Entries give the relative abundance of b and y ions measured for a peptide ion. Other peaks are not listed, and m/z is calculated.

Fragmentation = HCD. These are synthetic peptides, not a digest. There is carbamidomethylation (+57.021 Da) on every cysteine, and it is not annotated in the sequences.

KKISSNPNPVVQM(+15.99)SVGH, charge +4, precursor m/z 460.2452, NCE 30
(129.102,0.07) = b2^2
(156.077,0.23) = y1
(213.098,0.31) = y2
(273.621,0.03) = y5^2
(290.500,0.05) = b8^3
(312.167,0.11) = y3
(329.698,0.03) = b6^2
(337.650,0.06) = y6^2
(370.281,0.02) = b3
(378.224,0.09) = b7^2
(387.184,0.06) = y7^2
(399.199,0.31) = y4
(435.246,1.00) = b8^2
(457.313,0.01) = b4
(483.772,0.50) = b9^2
(485.245,0.12) = y9^2
(533.306,0.34) = b10^2
(544.345,0.02) = b5
(546.234,0.28) = y5
(582.840,0.11) = b11^2
(646.870,0.04) = b12^2
(658.388,0.16) = b6
(674.293,0.14) = y6
(755.441,0.02) = b7
(773.361,0.23) = y7
(869.484,0.10) = b8
(969.482,0.01) = y9

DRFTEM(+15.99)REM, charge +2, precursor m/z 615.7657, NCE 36
(150.058,0.45) = y1
(272.135,0.50) = b2
(279.101,0.09) = y2
(419.204,0.14) = b3
(435.202,0.27) = y3
(476.719,0.18) = b7^2
(520.251,0.23) = b4
(541.240,0.50) = b8^2
(558.252,1.00) = y8^2
(582.237,0.23) = y4
(649.294,0.82) = b5
(711.280,0.09) = y5
(796.329,0.05) = b6
(812.328,0.09) = y6
(959.396,0.09) = y7

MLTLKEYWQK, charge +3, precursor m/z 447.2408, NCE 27
(147.113,0.16) = y1
(245.132,0.17) = b2
(275.171,0.06) = y2
(346.180,0.03) = b3
(441.229,0.26) = y6^2
(461.251,0.07) = y3
(497.771,0.18) = y7^2
(548.295,1.00) = y8^2
(597.305,0.02) = b9^2
(604.837,0.72) = y9^2
(624.314,0.13) = y4
(716.401,0.01) = b6
(753.357,0.25) = y5
(881.452,0.27) = y6
(994.536,0.07) = y7

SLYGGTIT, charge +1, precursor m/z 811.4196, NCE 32
(201.123,1.00) = b2
(233.150,0.46) = y2
(364.187,0.57) = b3
(421.208,0.26) = b4
(448.240,0.06) = y5
(478.230,0.17) = b5
(579.277,0.31) = b6
(611.304,0.14) = y6
(692.361,0.03) = b7

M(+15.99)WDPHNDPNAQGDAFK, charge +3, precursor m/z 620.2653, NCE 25
(147.113,0.04) = y1
(294.181,0.03) = y2
(333.166,0.02) = y6^2
(334.122,0.22) = b2
(342.134,0.01) = b5^2
(365.218,0.07) = y3
(368.685,0.03) = y7^2
(399.155,0.03) = b6^2
(449.149,0.34) = b3
(456.669,0.22) = b7^2
(474.233,0.26) = y9^2
(505.195,0.02) = b8^2
(531.746,0.01) = y10^2
(537.267,0.19) = y5
(562.217,0.12) = b9^2
(597.735,0.07) = b10^2
(657.297,0.16) = y12^2
(661.765,0.02) = b11^2
(665.325,0.15) = y6
(683.261,0.02) = b5
(705.823,1.00) = y13^2
(736.362,0.16) = y7
(747.789,0.02) = b13^2
(763.337,0.19) = y14^2
(783.307,0.01) = b14^2
(850.405,0.04) = y8
(856.377,0.08) = y15^2
(912.331,0.08) = b7
(947.458,0.23) = y9
(1062.485,0.03) = y10
(1123.426,0.01) = b9
(1176.528,0.04) = y11
(1194.463,0.01) = b10

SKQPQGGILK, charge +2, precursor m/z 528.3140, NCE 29
(147.113,0.07) = y1
(216.134,0.41) = b2
(260.197,0.04) = y2
(285.156,0.04) = b5^2
(344.193,0.39) = b3
(420.751,0.01) = y8^2
(430.302,0.01) = y4
(484.798,0.04) = y9^2
(487.324,0.08) = y5
(615.382,0.03) = y6
(712.435,1.00) = y7
(796.431,0.03) = b8
(840.494,0.16) = y8
(909.515,0.04) = b9

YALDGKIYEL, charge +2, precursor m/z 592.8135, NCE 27
(132.102,0.20) = y1
(235.108,0.98) = b2
(261.145,0.05) = y2
(348.192,0.07) = b3
(424.208,0.03) = y3
(462.745,0.01) = b8^2
(463.219,0.09) = b4
(475.763,0.10) = y8^2
(648.335,0.05) = b6
(722.408,0.29) = y6
(761.419,0.15) = b7
(837.435,0.62) = y7
(924.483,0.18) = b8
(950.519,1.00) = y8
(1021.556,0.26) = y9
(1053.525,0.22) = b9